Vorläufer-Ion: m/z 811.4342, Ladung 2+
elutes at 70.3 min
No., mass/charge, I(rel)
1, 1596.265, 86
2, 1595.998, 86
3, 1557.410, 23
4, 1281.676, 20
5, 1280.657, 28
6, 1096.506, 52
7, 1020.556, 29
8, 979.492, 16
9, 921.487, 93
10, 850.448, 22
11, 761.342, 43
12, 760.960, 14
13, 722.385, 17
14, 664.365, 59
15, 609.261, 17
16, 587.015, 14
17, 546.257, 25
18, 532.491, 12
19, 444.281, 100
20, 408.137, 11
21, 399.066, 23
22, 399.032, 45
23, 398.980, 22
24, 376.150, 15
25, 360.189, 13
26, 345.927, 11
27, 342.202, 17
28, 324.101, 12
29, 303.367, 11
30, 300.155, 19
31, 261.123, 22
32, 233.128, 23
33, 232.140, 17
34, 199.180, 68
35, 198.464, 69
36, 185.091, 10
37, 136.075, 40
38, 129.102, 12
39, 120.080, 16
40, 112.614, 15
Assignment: IIDPYVAWGYPSLK [90%]
PTMs: none
Molecular formula: C80H116N16O20
Intensity explained: 40%
Backbone bonds with an ion: 6 of 13
Precursor neutral mass: 1620.854 Da
Residues the ladder does not order: I1-D3, P4-Y5, G9-Y10, P11-K14
Assigned peaks: y4 (444.281); y8 (921.487); a2 (199.180); y6 (664.365); imm(Y) (136.075); y9 (1020.556); y11 (1280.657); y7 (850.448); b3 (342.202); internal DPY (376.150); internal PYV (360.189); y1-H2O (129.102)

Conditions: Taxonomy: Schistosoma mansoni. Experimental condition: material: esophageal fragment of adult worm; time: adult, 45 days after mouse infection. Peptides were generated by digestion with trypsin. The instrument was Q Exactive HF.